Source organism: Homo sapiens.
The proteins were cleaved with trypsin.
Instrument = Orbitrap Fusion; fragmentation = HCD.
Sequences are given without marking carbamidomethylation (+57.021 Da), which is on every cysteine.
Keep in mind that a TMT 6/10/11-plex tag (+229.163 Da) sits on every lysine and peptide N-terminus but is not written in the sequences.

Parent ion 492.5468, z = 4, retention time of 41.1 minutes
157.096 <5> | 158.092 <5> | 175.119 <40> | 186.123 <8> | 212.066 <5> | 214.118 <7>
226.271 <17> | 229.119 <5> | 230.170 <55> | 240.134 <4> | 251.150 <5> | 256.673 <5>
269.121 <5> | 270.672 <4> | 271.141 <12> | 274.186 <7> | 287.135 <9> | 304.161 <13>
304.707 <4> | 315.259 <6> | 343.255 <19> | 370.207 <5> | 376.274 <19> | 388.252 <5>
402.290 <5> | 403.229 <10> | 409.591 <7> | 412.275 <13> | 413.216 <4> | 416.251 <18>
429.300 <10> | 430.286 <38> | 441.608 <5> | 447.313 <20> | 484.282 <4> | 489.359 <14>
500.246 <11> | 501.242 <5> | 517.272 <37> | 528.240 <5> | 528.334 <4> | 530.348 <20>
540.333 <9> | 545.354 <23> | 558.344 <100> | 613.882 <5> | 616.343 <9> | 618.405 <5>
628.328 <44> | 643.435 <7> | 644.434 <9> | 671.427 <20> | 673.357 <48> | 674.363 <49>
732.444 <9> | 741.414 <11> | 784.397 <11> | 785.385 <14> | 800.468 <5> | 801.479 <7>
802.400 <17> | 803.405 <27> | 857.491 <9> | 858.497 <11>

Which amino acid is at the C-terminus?
K = lysine.

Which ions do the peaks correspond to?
{"y1 +K": 376.274, "y2 +L": 489.359, "y3 +E": 618.405, "y4 +N": 732.444, "y5^2 +K": 545.354, "y6^2 +H": 613.882, "y6^3": 409.591, "b1 +W": 416.251, "b3 +PD": 628.328, "b4 +L": 741.414, "a1": 388.252, "cleaved tag": 230.170}

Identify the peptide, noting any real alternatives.
WPDLHKNELK
Estimated confidence: 0.99

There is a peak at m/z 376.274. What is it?
At m/z 376.274 the ion is y1, which denotes the last residue (K), charge 1+.

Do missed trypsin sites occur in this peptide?
1 skipped, after K6.

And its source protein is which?
Mothers against decapentaplegic homolog 4 (SMAD4, Q13485), residues 101 to 110.